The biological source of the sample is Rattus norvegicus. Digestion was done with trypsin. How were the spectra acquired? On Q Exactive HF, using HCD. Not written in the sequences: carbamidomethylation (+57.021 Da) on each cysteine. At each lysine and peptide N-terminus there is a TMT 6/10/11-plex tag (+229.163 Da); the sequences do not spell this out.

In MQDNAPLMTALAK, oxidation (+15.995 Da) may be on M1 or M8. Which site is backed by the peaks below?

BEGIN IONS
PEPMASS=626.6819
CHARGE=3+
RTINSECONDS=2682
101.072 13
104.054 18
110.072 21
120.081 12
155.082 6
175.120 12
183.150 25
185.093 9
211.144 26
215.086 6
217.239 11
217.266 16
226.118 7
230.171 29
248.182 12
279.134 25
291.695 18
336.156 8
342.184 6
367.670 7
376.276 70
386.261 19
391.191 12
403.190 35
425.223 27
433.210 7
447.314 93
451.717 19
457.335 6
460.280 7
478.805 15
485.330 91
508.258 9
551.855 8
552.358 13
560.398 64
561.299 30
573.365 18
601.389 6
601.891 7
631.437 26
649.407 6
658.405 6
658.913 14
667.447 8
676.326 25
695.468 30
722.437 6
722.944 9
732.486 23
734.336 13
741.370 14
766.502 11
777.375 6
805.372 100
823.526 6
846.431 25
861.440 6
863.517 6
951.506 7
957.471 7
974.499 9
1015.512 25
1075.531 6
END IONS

The evidence from b4+ at 734.336, b5+ at 805.372 and b7+ at 1015.512 fits M1 and not M8. The answer is M1, corresponding to M[Oxidation]QDNAPLMTALAK.

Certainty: confident, 99%
Explained peaks: Q immonium at 101.072, M immonium at 104.054, whole tag at 230.171, internal PLM at 342.184, y1+ at 376.276, y2+ at 447.314, y3+ at 560.398, y4+ at 631.437, y5+ at 732.486, b4+ at 734.336, b5-CH4SO+ at 741.370, a5+ at 777.375, b5+ at 805.372, y6+ at 863.517, b7-CH4SO+ at 951.506, b7+ at 1015.512